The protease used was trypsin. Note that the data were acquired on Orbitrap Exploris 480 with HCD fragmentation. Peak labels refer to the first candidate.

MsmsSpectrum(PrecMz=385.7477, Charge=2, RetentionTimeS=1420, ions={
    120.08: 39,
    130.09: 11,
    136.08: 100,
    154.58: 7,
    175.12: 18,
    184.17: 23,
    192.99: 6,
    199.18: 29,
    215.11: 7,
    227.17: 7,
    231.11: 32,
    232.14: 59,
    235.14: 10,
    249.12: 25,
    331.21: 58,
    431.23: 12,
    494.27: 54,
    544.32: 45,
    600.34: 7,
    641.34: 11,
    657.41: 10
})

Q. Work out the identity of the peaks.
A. [(175.12, "y1"), (232.14, "y2"), (431.23, "y4"), (544.32, "y5"), (657.41, "y6"), (227.17, "b2"), (215.11, "y2-NH3"), (199.18, "a2")]

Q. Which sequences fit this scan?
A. LLLAQGR [almost certain]

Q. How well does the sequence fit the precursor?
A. We calculate m/z 385.7478, so the error is -0.2 ppm.